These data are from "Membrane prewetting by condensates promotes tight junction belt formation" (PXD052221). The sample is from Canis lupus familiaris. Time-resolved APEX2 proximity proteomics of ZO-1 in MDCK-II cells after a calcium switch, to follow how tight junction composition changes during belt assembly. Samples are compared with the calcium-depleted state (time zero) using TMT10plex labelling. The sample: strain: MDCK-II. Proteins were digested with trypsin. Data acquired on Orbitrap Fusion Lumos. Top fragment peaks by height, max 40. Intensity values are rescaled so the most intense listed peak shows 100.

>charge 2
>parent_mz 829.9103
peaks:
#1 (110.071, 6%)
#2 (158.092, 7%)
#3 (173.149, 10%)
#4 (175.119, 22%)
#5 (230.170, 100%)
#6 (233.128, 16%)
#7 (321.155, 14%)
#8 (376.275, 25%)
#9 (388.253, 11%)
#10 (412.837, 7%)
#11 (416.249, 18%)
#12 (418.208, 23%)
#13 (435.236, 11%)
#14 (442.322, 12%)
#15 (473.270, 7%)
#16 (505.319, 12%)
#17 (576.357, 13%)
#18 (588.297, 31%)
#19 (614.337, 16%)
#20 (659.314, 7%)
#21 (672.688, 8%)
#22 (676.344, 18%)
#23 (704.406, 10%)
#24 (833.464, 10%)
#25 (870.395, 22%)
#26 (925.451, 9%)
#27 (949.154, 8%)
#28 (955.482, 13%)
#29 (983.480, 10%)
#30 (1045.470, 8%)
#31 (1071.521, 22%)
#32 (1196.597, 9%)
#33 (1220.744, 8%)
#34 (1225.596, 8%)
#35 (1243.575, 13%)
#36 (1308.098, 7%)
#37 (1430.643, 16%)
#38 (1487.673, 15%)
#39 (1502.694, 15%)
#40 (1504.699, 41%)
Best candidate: [+229.1629]-WGDEH[+15.9949]IPGSPYR (confidence 0.75)
Identified fragments:
110.071: immonium H
158.092: y1-17
175.119: y1
230.170: whole tag
321.155: y2-17
388.253: a1
416.249: b1
418.208: y3-17
435.236: y3
473.270: b2
588.297: b3
659.314: y6-17
676.344: y6
870.395: b5
925.451: y8-17
955.482: a6
983.480: b6
1071.521: y9
1243.575: y11